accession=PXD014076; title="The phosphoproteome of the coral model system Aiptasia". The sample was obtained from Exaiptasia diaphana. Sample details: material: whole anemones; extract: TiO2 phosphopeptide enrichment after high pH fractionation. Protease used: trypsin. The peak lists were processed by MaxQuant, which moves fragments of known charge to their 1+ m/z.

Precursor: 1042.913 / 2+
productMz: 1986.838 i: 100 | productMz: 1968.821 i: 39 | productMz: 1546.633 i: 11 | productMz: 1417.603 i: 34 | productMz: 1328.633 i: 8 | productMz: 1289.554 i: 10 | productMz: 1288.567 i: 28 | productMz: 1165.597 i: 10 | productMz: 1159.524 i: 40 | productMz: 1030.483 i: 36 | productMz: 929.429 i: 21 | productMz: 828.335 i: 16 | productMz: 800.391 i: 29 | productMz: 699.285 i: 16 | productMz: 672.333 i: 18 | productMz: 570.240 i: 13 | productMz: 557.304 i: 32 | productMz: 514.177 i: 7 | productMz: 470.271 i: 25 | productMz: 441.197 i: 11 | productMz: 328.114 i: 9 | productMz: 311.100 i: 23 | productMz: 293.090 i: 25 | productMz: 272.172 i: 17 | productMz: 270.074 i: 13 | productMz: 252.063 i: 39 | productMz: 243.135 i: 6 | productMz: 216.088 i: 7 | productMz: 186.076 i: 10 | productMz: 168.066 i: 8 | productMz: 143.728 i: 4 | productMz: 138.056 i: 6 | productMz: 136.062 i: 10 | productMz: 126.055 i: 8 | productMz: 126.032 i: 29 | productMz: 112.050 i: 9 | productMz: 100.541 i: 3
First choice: IES[Phospho]EEEEETEQDSPTPR
Reliability: 0.99
Chemical formula: C80H126N21O42P; Protein's organism: Exaiptasia diaphana; Measured neutral mass: 2083.811 Da
Peak assignments: b2 = 243.135, y2 = 272.172, b4-98 = 441.197, y4 = 470.271, y5 = 557.304, b5-98 = 570.240, y6 = 672.333, b6-98 = 699.285, y7 = 800.391, b7-98 = 828.335, y8 = 929.429, y9 = 1030.483, y10 = 1159.524, y11 = 1288.567, y12 = 1417.603, y13 = 1546.633